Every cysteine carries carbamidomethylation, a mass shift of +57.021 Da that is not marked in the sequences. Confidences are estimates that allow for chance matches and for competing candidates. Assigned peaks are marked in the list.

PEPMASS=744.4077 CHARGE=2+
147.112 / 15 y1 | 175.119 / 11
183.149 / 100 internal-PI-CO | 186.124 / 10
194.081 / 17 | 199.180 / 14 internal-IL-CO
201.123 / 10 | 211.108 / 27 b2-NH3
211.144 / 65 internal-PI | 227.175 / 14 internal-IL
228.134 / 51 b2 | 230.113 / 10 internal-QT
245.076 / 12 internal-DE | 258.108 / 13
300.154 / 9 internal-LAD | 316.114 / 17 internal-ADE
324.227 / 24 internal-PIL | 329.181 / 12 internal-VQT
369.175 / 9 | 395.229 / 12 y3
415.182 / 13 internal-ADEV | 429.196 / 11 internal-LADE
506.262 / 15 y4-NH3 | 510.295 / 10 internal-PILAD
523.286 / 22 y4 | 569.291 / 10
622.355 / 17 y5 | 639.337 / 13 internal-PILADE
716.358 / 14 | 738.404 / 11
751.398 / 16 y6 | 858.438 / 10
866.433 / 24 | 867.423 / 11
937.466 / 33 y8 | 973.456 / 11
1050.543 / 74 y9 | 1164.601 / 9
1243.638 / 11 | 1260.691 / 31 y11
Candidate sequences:
1. VQPILADEVQTFK (0.99)
Modifications: none
Elemental formula: C68H110N16O21
Calculated mass: 1486.8031 Da
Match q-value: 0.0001
Protein's organism: Madurella mycetomatis
Measured neutral mass: 1486.801 Da
Likely interfering peptide: VSTEVDAAFSFSTK (2+), giving y5 = 569.291; y6 = 716.358; y8 = 858.438; y9 = 973.456

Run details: The sample under study is from Madurella mycetomatis. Conditions of this sample: strain: MM55; material: mycelia; treatment: iron limitation; time: 7 days; medium: iron-deplete yeast nitrogen base with glucose and glutamine, pH 6.5; extract: SDS lysate, FASP tryptic digest. The digestion used trypsin. Note that the data were acquired on Q Exactive with HCD fragmentation.